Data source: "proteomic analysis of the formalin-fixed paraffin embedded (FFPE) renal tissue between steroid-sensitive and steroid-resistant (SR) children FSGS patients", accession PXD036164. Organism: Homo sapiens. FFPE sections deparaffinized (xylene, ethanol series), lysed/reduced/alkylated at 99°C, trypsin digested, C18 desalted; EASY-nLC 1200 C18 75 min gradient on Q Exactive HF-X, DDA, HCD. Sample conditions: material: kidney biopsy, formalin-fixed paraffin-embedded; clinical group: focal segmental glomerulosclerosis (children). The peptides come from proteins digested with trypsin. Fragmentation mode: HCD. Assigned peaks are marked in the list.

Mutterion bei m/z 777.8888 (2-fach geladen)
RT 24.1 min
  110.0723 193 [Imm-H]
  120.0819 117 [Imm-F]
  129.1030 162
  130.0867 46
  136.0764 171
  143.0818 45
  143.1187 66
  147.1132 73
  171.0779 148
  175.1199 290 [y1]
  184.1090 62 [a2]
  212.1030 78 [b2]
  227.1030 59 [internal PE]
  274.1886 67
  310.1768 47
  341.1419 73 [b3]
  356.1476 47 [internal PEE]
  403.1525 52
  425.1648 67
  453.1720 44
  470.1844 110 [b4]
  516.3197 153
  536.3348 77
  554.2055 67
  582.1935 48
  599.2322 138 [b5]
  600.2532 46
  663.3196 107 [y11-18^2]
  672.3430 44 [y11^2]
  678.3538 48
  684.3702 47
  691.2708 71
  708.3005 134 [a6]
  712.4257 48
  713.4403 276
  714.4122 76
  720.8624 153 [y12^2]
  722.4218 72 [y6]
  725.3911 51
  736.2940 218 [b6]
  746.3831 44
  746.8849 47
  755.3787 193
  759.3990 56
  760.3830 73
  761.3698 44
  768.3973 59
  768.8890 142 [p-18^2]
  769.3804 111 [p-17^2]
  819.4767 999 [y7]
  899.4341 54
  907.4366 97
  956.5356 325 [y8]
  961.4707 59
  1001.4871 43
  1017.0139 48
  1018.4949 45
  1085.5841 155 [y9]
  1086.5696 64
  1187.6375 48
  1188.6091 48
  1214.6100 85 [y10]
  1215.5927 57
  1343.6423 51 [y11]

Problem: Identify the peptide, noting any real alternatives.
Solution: [+57.0215]-GPEEEHPSVTLFR - probable, 85%

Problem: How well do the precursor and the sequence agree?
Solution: With a calculated m/z of 777.8810, the error comes to +10.0 ppm.

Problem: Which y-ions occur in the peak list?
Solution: y1, y6, y7, y8, y9, y10, y11 and y12.

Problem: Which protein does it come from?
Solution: Aminoacylase-1 (ACY1, Q03154), residues 5 to 17.

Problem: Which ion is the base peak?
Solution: The signal at m/z 819.4767 corresponds to y7, namely the last 7 residues (PSVTLFR), charge 1+.